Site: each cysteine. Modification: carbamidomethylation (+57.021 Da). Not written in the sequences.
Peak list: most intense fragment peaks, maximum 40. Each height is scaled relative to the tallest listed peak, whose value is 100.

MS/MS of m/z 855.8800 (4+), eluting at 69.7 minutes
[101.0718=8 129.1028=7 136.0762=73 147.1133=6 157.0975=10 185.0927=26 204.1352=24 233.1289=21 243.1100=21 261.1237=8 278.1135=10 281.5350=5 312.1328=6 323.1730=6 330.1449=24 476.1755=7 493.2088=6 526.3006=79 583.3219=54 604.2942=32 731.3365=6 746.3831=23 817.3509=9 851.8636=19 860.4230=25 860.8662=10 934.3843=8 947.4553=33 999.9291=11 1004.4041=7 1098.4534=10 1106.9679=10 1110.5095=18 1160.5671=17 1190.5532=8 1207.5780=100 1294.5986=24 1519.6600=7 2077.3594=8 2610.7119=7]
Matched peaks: 147.1133 y1 +K, 204.1352 y2 +G, 526.3006 y5 +PPQ, 583.3219 y6 +G, 746.3831 y7 +Y, 860.4230 y8 +N, 947.4553 y9 +S, 1110.5095 y10 +Y, 1207.5780 y11 +P, 604.2942 y11²⁺, 1294.5986 y12 +S, 185.0927 b2 +PS, 817.3509 b15²⁺, 860.8662 b16²⁺ +S, 1106.9679 b20²⁺, 129.1028 y1-H2O, 1190.5532 y11-NH3, 1519.6600 y14-NH3, 330.1449 b3-H2O, 851.8636 b16-H2O²⁺, 1098.4534 b20-NH3²⁺, 157.0975 a2, 233.1289 PY-CO internal, 243.1100 NQ internal, 261.1237 PY internal, 278.1135 YN internal, 323.1730 PPQ internal, 101.0718 imm(Q), 136.0762 imm(Y)
Candidate: PSYGSGYQSHQGQQQSYNQSPYSNYGPPQGK picked at isotope +1 [0.45]; or PSYGSGYQSHQGQQQSYN(deam)QSPYSNYGPPQGK [0.35]; or PSYGSGYQSHQGQQQSYNQ(deam)SPYSNYGPPQGK [0.05]
Protein: Interleukin enhancer-binding factor 3 (ILF3, Q12906) | Position in protein: 743-773 | Taxon: Homo sapiens

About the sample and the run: Source organism: Homo sapiens. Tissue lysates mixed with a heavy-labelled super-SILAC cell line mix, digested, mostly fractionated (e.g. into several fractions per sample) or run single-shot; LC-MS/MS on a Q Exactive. Sample details: strain: HMEC; material: cell line. Proteins were digested with trypsin. Ion dissociation was performed by HCD.